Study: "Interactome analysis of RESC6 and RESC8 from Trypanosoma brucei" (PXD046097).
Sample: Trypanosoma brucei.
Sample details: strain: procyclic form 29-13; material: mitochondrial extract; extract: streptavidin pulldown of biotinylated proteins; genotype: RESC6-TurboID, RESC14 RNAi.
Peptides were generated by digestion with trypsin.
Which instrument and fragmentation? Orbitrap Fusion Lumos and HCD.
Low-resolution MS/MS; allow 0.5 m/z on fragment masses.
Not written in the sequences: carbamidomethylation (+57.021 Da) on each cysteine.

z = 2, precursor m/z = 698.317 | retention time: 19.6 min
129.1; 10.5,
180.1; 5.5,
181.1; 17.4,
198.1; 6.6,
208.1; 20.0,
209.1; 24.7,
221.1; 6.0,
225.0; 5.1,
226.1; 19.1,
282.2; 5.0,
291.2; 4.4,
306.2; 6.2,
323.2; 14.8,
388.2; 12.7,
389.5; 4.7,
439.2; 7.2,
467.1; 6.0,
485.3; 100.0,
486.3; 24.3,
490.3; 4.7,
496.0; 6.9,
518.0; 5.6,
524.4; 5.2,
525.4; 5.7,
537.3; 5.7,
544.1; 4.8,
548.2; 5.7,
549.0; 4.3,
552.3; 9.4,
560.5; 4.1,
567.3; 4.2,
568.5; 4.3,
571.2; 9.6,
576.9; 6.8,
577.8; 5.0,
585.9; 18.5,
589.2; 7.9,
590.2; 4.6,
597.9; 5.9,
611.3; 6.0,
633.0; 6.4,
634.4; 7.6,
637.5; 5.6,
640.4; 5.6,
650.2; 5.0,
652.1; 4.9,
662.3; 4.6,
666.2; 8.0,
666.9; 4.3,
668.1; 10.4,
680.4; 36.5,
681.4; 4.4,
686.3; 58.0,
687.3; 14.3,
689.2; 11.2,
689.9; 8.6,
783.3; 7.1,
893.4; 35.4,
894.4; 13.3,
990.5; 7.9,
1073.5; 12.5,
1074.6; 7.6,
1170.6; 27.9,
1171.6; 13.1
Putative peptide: QPPPSCEDPPKSG, probability 0.99
Modified residues: only the fixed ones
Calculated mass: 1394.6136 Da
Cleavages seen: 6 of 12
Precursor neutral mass: 1394.619 Da
Assigned peaks: 198.1 -> a2, 208.1 -> b2-H2O, 209.1 -> b2-NH3, 226.1 -> b2, 291.2 -> y3, 306.2 -> b3-NH3, 323.2 -> b3, 388.2 -> y4, 485.3 -> y5, 486.3 -> y5 iso1, 490.3 -> b5-NH3, 537.3 -> y10 2+, 585.9 -> y11 2+, 634.4 -> y12 2+, 650.2 -> b6-NH3, 689.2 -> parent-H2O 2+, 893.4 -> b8-H2O, 990.5 -> b9-H2O, 1073.5 -> y10, 1074.6 -> y10 iso1, 1170.6 -> y11, 1171.6 -> y11 iso1